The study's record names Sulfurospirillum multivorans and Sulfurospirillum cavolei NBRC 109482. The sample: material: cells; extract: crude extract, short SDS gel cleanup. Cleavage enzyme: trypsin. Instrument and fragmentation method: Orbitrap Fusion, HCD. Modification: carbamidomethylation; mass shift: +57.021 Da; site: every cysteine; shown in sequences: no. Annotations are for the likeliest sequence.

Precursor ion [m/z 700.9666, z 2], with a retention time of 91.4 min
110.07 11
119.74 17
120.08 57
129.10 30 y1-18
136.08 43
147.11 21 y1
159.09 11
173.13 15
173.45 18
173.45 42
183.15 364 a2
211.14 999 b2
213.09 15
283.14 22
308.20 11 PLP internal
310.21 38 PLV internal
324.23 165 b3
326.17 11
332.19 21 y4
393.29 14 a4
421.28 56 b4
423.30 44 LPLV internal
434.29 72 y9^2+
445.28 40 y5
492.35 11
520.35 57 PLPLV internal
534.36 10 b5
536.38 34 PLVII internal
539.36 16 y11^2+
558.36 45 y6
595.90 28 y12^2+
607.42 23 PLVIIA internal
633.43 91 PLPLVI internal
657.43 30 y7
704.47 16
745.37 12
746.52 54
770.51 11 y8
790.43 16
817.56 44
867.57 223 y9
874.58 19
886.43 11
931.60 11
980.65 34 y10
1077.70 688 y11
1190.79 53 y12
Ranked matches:
1) PLIPLPLVIIAGGK (99%)
Formula: C69H121N15O15
Intensity explained: 88%
Backbone bonds with an ion: 10 of 13
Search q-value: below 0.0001
Source protein: Probable molybdenum cofactor guanylyltransferase (mobA, A0AA86E0W5)